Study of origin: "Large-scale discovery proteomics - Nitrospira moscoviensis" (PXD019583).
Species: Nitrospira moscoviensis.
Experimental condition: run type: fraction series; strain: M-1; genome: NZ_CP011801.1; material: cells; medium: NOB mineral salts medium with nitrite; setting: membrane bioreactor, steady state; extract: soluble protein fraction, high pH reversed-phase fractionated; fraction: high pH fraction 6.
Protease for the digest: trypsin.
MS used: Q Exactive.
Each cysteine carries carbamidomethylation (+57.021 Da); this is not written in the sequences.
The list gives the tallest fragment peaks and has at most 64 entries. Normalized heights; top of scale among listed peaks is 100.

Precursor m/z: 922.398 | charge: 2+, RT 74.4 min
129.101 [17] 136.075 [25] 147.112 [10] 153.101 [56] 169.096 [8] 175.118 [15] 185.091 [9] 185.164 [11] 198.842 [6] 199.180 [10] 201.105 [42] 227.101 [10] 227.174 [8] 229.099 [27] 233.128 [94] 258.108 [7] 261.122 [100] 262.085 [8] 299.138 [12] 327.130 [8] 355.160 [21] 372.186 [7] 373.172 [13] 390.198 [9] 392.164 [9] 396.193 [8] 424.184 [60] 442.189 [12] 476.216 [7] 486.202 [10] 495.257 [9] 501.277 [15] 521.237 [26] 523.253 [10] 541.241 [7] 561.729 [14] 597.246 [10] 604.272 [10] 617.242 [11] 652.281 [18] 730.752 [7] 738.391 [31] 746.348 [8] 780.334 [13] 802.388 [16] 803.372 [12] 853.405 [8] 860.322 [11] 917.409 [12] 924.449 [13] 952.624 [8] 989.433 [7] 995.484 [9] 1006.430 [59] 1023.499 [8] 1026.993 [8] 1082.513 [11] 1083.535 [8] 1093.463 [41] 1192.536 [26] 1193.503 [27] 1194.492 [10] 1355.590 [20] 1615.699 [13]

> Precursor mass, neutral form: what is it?
Multiplying (m/z − 1.00728) by 2 gives a neutral mass of 1842.781 Da.

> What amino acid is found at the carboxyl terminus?
Lysine (K)

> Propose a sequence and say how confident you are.
PMPYYVSPEQMMQDK
Confidence: very strong, 98%

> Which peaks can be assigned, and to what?
129.101: y1-H2O+
136.075: immonium Y
147.112: y1+
201.105: a2+
229.099: b2+
355.160: int(PEQ)
372.186: y3-H2O+
373.172: y3-NH3+
390.198: y3+
392.164: int(MPY)
424.184: int(PYY)
442.189: int(SPEQ)
486.202: int(PEQM)
521.237: y4+
523.253: int(PYYV)
617.242: int(PEQMM)
652.281: b5+
780.334: y6+
917.409: b8-H2O+
1006.430: y8+
1093.463: y9+
1192.536: b10+
1355.590: y11+
1615.699: y13+